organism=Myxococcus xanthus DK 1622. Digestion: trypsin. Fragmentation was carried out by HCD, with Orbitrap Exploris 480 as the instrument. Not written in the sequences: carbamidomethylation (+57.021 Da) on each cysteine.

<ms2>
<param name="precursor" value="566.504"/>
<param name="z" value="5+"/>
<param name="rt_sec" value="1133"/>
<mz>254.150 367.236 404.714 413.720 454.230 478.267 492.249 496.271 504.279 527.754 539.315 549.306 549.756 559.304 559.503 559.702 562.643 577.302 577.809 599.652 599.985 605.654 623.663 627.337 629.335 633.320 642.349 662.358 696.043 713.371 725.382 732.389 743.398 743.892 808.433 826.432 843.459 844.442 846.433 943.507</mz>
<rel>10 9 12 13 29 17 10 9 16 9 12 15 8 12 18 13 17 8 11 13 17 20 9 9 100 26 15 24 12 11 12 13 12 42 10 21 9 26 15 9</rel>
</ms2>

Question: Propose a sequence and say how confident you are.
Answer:
#1 GVEKDLTTVAEAKPHVVAHNVETVER: confident, 99%

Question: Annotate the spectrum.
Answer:
629.34 y17(3+)
743.89 y13(2+)
633.32 y5
844.44 b8
662.36 y18(3+)
826.43 b8-18
605.65 y16(3+)
562.64 y15(3+)
504.28 y4
846.43 y7
642.35 b6
732.39 y6
413.72 b8-18(2+)
743.40 b7
696.04 y19(3+)
559.30 b16(3+)
725.38 b7-18
577.81 y10(2+) 13C
492.25 y8(2+)
943.51 b9
843.46 y15(2+)
577.30 y10(2+)